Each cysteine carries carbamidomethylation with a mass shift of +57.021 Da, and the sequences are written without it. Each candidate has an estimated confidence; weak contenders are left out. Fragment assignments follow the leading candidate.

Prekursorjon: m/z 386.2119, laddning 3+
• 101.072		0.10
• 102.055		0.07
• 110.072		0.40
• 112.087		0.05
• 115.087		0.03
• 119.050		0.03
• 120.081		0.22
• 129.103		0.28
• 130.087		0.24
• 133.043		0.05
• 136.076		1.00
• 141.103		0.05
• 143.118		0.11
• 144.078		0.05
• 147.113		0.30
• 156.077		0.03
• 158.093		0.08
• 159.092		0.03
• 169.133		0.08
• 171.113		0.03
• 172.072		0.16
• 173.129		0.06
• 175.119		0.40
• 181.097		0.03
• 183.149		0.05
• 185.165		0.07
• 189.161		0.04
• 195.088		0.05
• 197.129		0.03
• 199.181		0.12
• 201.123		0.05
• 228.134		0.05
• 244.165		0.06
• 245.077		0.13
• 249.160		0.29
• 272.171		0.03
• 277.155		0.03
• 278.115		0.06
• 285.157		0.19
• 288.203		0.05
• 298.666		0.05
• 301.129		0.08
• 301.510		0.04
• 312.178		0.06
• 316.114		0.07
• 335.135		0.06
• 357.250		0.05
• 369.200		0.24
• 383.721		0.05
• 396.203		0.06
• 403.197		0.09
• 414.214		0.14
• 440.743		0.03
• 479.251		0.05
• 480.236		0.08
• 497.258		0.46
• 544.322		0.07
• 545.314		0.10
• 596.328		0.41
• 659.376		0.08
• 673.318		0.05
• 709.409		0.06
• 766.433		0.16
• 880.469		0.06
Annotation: {"101.072": "Q immonium", "110.072": "H immonium", "112.087": "R-NH3 immonium", "136.076": "Y immonium", "143.118": "int(GL-CO)", "144.078": "int(NG-CO)", "158.093": "y1-NH3", "171.113": "int(GL)", "172.072": "int(NG)", "175.119": "y1", "195.088": "int(GH)", "228.134": "int(VQ)", "249.160": "a2", "277.155": "b2", "278.115": "int(YN)", "285.157": "int(NGL)", "298.666": "y5^2+", "312.178": "y2", "335.135": "int(YNG)", "369.200": "y3", "383.721": "y7^2+", "440.743": "y8^2+", "479.251": "y4-H2O", "480.236": "y4-NH3", "497.258": "y4", "596.328": "y5", "709.409": "y6", "766.433": "y7", "880.469": "y8"}
Rank 1: LYNGLVQGHR
Confidence: 99%
Molecular formula: C51H81N17O14
Theoretical neutral mass: 1155.6149 Da
Explained intensity: 62%
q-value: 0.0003
Precursor neutral mass: 1155.614 Da

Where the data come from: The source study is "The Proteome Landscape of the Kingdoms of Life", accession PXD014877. Recorded for this sample: organism: Gallus gallus; fraction: high-pH fraction 7. The proteins underwent trypsin digestion. Spectra from Q Exactive, fragmentation method HCD.